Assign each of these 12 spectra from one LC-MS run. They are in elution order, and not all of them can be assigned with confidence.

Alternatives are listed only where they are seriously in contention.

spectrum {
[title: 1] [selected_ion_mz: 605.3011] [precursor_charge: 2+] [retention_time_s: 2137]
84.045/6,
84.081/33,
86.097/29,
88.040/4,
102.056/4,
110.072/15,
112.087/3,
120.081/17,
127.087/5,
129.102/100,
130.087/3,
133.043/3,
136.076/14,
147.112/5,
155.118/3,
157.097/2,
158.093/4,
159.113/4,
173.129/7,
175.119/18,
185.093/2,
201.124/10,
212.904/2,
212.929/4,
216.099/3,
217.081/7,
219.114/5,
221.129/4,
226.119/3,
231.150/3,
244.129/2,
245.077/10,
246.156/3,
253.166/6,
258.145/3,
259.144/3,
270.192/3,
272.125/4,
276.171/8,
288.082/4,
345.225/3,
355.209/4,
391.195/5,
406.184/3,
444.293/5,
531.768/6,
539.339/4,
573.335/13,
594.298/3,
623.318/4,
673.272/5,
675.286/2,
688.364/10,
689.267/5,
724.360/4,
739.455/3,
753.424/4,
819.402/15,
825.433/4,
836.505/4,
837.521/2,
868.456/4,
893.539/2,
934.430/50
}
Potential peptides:
- FKDMDEVVAR | firm
Error: +1.4 ppm | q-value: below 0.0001 | Stretches of unproven order: none
Labelled peaks: 934.430 -> y8 | 84.081 -> Imm-K-NH3 | 175.119 -> y1 | 120.081 -> Imm-F | 819.402 -> y7 | 573.335 -> y5 | 688.364 -> y6 | 276.171 -> b2 | 531.768 -> y9++ | 84.045 -> Imm-E-H2O | 391.195 -> b3 | 444.293 -> y4 | 158.093 -> y1-NH3 | 102.056 -> Imm-E | 88.040 -> Imm-D | 112.087 -> Imm-R-NH3 | 246.156 -> y2 | 345.225 -> y3 | 259.144 -> b2-NH3

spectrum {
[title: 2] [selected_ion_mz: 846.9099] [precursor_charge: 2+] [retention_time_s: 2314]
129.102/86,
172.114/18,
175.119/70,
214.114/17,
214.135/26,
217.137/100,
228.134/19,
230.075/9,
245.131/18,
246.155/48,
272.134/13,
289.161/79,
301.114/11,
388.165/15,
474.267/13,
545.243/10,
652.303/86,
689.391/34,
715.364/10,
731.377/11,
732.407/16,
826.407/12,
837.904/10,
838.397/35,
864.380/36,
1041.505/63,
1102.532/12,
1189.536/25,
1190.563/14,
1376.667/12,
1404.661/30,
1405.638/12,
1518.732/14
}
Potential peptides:
- VQC[Carbamidomethyl]VSVRPDSFENR | good
Error: +0.2 ppm | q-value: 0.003 | Protein match: MYG1 (DPMN_000785, A0A9D4RSG2) | Protein positions: 83-96 | Stretches of unproven order: V1-Q2, V4-R7, P8-D9, S10-E12
Labelled peaks: 652.303 -> y5 | 289.161 -> y2 | 175.119 -> y1 | 1041.505 -> b9 | 864.380 -> y7 | 838.397 -> p-NH3++ | 1404.661 -> b12 | 228.134 -> b2 | 388.165 -> b3 | 272.134 -> y2-NH3 | 1102.532 -> y9-NH3 | 1376.667 -> a12 | 837.904 -> p-H2O++

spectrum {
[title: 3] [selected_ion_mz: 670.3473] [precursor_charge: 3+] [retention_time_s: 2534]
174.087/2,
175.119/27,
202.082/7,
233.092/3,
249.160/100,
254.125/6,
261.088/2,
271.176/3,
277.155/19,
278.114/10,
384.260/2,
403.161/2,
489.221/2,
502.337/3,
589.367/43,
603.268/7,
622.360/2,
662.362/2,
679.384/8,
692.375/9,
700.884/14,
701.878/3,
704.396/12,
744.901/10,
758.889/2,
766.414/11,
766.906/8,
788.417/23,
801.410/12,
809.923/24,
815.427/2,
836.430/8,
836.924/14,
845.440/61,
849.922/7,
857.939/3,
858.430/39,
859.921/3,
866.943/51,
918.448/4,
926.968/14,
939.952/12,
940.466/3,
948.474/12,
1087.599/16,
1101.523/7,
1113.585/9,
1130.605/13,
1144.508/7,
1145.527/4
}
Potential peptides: unassigned

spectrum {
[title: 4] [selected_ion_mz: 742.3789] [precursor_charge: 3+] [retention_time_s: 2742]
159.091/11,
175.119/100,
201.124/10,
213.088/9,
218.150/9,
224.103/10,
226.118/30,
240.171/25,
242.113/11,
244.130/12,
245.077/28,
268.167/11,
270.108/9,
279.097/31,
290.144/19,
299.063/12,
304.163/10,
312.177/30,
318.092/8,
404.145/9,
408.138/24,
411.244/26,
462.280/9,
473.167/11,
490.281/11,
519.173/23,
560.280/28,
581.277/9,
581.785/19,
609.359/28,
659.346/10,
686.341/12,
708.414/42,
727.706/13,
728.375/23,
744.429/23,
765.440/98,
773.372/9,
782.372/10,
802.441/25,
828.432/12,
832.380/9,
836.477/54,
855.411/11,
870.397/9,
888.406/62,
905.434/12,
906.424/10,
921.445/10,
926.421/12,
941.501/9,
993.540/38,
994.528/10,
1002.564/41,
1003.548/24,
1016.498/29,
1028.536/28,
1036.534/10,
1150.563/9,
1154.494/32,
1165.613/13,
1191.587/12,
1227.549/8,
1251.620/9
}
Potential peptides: unassigned

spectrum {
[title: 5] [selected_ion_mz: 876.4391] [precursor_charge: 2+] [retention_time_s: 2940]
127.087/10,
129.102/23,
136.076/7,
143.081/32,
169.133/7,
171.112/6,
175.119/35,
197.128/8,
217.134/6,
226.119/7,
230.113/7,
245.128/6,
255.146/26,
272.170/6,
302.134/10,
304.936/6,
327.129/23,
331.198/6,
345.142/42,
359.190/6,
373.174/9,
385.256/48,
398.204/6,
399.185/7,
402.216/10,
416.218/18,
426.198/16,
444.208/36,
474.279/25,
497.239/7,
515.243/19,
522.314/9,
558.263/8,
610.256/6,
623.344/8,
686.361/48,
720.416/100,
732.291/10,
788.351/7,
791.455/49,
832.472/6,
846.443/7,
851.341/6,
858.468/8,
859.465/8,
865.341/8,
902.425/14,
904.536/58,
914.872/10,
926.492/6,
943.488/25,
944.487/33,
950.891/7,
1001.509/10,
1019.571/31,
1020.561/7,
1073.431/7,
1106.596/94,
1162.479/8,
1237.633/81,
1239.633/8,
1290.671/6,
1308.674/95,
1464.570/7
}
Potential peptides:
- AASDVAMSDLAPTHPIR | firm
Error: -2.0 ppm | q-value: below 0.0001 | Stretches of unproven order: P12-T13, P15-I16
Labelled peaks: 720.416 -> y6 | 1308.674 -> y12 | 1106.596 -> y10 | 1237.633 -> y11 | 904.536 -> y8 | 791.455 -> y7 | 385.256 -> y3 | 345.142 -> b4 | 444.208 -> b5 | 175.119 -> y1 | 143.081 -> b2 | 1019.571 -> y9 | 327.129 -> b4-H2O | 515.243 -> b6 | 426.198 -> b5-H2O | 302.134 -> SDV internal | 522.314 -> y4 | 373.174 -> ASDV internal | 230.113 -> b3 | 497.239 -> b6-H2O | 1290.671 -> y12-H2O | 171.112 -> VA internal

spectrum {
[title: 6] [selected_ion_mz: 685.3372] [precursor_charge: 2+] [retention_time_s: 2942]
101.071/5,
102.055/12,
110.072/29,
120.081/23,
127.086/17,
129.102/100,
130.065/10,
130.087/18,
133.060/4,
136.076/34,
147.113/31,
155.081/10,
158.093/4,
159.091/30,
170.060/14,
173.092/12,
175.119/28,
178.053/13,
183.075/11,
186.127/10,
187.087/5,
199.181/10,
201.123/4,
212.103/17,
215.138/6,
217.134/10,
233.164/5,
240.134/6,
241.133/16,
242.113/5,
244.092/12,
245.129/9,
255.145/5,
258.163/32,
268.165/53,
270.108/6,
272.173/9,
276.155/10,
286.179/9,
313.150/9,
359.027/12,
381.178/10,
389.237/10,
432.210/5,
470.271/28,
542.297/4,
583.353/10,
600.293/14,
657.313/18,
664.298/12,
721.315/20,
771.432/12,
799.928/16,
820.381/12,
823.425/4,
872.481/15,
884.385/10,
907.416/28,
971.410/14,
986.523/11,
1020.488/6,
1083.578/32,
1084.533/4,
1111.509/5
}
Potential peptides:
- ATLLSYGPADSM[Oxidation]K | firm
Error: +0.2 ppm | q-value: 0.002 | Protein match: galactosylceramidase (DPMN_165280, A0A9D4IUG5) | Protein positions: 601-613 | Stretches of unproven order: A1-T2, P8-D10, S11-M12
Labelled peaks: 129.102 -> y1-H2O | 268.165 -> b3-H2O | 136.076 -> Imm-Y | 147.113 -> y1 | 907.416 -> y9-CH4SO | 721.315 -> y7 | 130.087 -> y1-NH3 | 971.410 -> y9 | 820.381 -> y8-CH4SO | 664.298 -> y6 | 173.092 -> b2 | 381.178 -> y3 | 155.081 -> b2-H2O | 884.385 -> y8 | 286.179 -> b3 | 432.210 -> y4-CH4SO

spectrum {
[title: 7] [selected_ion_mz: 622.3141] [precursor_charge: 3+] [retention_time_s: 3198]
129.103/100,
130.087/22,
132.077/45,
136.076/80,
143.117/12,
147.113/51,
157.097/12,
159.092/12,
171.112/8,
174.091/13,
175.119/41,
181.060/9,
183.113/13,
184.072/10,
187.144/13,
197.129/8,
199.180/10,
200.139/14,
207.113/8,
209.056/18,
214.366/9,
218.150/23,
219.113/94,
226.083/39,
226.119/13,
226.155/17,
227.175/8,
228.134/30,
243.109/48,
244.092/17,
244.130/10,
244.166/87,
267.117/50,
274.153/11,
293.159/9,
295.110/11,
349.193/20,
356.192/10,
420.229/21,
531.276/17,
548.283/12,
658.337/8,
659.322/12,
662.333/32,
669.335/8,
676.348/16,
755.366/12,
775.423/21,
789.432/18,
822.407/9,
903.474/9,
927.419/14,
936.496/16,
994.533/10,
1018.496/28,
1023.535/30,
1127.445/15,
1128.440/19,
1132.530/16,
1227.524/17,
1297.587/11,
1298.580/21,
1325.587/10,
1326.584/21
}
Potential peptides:
- NQINEDKSFLQQAMAK | firm
Error: +3.0 ppm | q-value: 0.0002 | Protein match: Uncharacterized protein (DPMN_123141, A0A9D4JV35) | Protein positions: 124-139 | Stretches of unproven order: N1-Q2, N4-K7
Labelled peaks: 129.103 -> y1-H2O | 147.113 -> y1 | 243.109 -> b2 | 226.083 -> b2-NH3 | 1023.535 -> y9 | 218.150 -> y2 | 130.087 -> y1-NH3 | 420.229 -> y4 | 349.193 -> y3 | 789.432 -> y7 | 936.496 -> y8 | 676.348 -> y6 | 200.139 -> y2-H2O | 755.366 -> y13++ | 659.322 -> b11++ | 548.283 -> y5 | 356.192 -> b3

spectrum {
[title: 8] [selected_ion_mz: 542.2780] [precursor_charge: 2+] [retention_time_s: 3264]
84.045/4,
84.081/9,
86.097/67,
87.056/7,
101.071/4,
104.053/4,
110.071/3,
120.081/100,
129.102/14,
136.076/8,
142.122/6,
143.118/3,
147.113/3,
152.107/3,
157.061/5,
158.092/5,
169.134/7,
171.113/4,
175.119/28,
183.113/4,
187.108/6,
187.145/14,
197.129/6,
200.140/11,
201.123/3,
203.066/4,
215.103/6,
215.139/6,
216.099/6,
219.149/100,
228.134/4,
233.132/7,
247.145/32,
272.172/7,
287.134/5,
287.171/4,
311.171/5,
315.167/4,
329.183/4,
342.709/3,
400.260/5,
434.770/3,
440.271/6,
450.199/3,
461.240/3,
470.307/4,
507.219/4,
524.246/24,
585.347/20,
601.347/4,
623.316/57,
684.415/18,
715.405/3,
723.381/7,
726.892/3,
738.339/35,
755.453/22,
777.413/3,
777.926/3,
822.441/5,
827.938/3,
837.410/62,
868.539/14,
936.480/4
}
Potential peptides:
- FVVDVGYER | firm
Error: +1.6 ppm | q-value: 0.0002 | Protein match: Actin-related protein 3 (DPMN_061012, A0A9D4C722) | Protein positions: 267-275 | Stretches of unproven order: G6-E8
Labelled peaks: 219.149 -> a2 | 120.081 -> Imm-F | 837.410 -> y7 | 623.316 -> y5 | 738.339 -> y6 | 247.145 -> b2 | 175.119 -> y1 | 524.246 -> y4 | 136.076 -> Imm-Y | 215.103 -> VD internal | 187.108 -> VD-CO internal | 158.092 -> y1-NH3 | 287.134 -> y2-NH3 | 936.480 -> y8 | 84.045 -> Imm-E-H2O | 507.219 -> y4-NH3 | 450.199 -> y3-NH3 | 461.240 -> b4

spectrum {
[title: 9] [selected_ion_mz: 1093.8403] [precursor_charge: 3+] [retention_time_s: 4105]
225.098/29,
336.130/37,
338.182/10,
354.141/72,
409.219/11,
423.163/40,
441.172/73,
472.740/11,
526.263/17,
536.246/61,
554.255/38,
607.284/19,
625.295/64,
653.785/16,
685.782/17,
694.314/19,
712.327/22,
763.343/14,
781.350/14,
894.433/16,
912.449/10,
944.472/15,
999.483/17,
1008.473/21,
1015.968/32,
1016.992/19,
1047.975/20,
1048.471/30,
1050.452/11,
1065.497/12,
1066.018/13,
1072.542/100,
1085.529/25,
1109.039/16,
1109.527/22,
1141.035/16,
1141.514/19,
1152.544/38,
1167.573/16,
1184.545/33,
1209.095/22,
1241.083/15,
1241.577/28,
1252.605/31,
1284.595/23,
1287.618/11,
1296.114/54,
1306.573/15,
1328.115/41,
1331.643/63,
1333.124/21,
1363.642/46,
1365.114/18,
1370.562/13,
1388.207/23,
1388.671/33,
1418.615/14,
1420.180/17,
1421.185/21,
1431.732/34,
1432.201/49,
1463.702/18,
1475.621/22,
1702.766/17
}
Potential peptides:
- SEHSLASSLSSVGPITVAADC[Carbamidomethyl]SDRGFM[Oxidation]YYR | good
Error: +0.6 ppm | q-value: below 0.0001 | Protein match: Peptidase C1A papain C-terminal domain-containing protein (DPMN_152317, A0A9D4FH91) | Protein positions: 49-78 | Stretches of unproven order: S1-H3, S11-V12, G13-D20, C21-D23, R24-Y28, Y29-R30
Labelled peaks: 441.172 -> b4 | 354.141 -> b3 | 625.295 -> b6 | 1331.643 -> y25-CH4SO++ | 536.246 -> b5-H2O | 1296.114 -> y24-CH4SO++ | 1363.642 -> y25++ | 1328.115 -> y24++ | 423.163 -> b4-H2O | 1152.544 -> y21-CH4SO++ | 554.255 -> b5 | 336.130 -> b3-H2O | 1184.545 -> y21++ | 1015.968 -> y18-CH4SO++ | 1252.605 -> y23-CH4SO++ | 1048.471 -> y18++ isotope | 225.098 -> HS internal | 1241.577 -> y22++ isotope | 1284.595 -> y23++ | 712.327 -> b7 | 1008.473 -> y7 | 1047.975 -> y18++ | 607.284 -> b6-H2O | 694.314 -> b7-H2O | 1463.702 -> y27++ | 1420.180 -> y26++ | 526.263 -> a5 | 685.782 -> y10++ | 999.483 -> b10 | 1141.035 -> y20++ | 894.433 -> b9-H2O | 653.785 -> y10-CH4SO++ | 1167.573 -> b12-H2O | 1241.083 -> y22++ | 944.472 -> y7-CH4SO | 1306.573 -> y10-CH4SO | 781.350 -> b8-H2O | 1370.562 -> y10 | 409.219 -> HSLA internal | 338.182 -> y2 | 912.449 -> b9

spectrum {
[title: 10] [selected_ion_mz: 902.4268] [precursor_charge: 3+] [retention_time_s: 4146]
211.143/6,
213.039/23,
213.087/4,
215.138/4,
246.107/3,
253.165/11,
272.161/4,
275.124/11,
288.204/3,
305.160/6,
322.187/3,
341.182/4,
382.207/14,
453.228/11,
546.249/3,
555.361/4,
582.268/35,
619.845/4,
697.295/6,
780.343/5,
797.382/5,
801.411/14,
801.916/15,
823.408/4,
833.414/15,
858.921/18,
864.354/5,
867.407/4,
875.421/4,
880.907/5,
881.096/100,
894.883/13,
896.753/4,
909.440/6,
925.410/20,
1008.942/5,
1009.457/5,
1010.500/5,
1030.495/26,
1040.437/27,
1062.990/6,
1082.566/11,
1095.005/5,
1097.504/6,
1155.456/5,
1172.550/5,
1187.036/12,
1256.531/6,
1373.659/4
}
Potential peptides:
- LRELLTTM[Oxidation]GDRFTDDEVDEMFR | good
Error: +4.2 ppm | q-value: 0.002 | Protein match: EF-hand domain-containing protein (DPMN_084397, A0A9D3YE82) | Protein positions: 124-145 | Stretches of unproven order: L1-D10, R11-T13, E16-V17, F21-R22
Labelled peaks: 582.268 -> y4 | 1040.437 -> y8 | 925.410 -> y7 | 833.414 -> b14++ | 382.207 -> b3-NH3 | 253.165 -> b2-NH3 | 453.228 -> y3 | 697.295 -> y5 | 305.160 -> y2-NH3 | 780.343 -> y12++ | 1155.456 -> y9 | 896.753 -> p-NH3+++ | 322.187 -> y2

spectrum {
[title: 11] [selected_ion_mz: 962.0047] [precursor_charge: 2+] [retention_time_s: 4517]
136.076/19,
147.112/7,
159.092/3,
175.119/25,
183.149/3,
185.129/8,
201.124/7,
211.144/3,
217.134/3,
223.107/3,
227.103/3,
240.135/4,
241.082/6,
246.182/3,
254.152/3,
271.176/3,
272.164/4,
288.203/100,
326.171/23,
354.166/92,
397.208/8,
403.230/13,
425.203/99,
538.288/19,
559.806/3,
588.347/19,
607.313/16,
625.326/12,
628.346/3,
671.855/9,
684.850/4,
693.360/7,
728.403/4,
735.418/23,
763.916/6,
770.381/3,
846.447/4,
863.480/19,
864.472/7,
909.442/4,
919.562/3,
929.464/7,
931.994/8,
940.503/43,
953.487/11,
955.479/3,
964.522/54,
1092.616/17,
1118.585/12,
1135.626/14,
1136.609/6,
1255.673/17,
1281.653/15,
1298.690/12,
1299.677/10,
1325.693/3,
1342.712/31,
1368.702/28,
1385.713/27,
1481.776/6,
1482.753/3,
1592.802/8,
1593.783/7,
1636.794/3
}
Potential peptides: no peptide assigned

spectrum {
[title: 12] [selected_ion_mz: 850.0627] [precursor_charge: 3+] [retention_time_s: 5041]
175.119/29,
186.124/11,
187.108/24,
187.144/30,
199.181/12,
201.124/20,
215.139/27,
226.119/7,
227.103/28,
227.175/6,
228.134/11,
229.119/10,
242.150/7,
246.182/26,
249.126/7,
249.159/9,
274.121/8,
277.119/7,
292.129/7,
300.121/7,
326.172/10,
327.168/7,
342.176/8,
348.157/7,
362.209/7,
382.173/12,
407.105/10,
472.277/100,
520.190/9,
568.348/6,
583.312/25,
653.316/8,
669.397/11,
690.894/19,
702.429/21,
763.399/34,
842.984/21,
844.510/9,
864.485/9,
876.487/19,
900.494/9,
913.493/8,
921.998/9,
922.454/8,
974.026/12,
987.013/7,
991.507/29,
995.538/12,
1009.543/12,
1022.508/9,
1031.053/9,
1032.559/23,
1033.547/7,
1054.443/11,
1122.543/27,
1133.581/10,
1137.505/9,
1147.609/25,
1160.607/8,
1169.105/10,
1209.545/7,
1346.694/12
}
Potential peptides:
- SVASFFDENGVLC[Carbamidomethyl]MDLYQPEVK | good
Error: +0.0 ppm | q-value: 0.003 | Stretches of unproven order: S1-V2, A3-G10, V11-C13, Y17-Q18, P19-E20, V21-K22
Labelled peaks: 472.277 -> y4 | 763.399 -> y6 | 991.507 -> y8 | 1122.543 -> y9 | 246.182 -> y2 | 583.312 -> y5-NH3 | 187.108 -> b2 | 876.487 -> y7 | 1054.443 -> b10 | 326.172 -> PEV internal | 407.105 -> C[Carbamidomethyl]MD internal | 1137.505 -> y19-NH3++ | 520.190 -> LC[Carbamidomethyl]MD internal | 327.168 -> b4-H2O

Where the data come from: Sample from Dreissena polymorpha. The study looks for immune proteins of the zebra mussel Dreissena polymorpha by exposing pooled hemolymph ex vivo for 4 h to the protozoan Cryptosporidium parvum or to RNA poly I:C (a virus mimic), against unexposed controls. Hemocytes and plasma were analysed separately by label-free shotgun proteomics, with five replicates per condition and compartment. Proteolysis was carried out with trypsin. Mass spectrometer: Q Exactive HF.